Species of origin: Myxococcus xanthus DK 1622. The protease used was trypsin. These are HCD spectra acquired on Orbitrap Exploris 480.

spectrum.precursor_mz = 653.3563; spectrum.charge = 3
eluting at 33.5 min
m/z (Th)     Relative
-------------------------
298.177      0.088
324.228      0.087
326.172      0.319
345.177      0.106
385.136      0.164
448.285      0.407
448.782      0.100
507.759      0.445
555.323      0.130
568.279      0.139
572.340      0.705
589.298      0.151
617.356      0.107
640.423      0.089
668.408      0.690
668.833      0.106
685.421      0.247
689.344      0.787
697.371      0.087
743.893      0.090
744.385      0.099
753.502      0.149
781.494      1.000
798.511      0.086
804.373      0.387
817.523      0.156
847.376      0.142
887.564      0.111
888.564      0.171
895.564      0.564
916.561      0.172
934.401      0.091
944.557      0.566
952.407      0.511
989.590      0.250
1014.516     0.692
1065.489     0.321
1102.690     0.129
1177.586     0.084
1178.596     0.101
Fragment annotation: b7 = 781.494; y7 = 689.344; y10 = 1014.516; b6 = 668.408; b8 = 944.557; y10 2+ = 507.759; y8 = 804.373; int. PLD = 326.172; a8 = 916.561; a7 = 753.502; b5 = 555.323; y7 2+ = 345.177; y11 isotope = 1178.596; y11 = 1177.586
Candidate: DRGLLIIYPLDPAADTSK - very likely
Modifications: none
Calculated mass: 1957.0520 Da
Source protein: Putative endonuclease Z1 domain-containing protein (MXAN_3602, Q1D6D3)
Location: 892-909
Organism: Myxococcus xanthus
Residues the ladder does not order: D1-L5, P9-L10, P12-K18
Probably mixed in: KYEFPGDDIPIIPGSALK (3+), giving b4 = 568.279; y6 = 572.340; y7 = 685.421; y8 = 798.511; y9 = 895.564; b8 = 952.407; b9 = 1065.489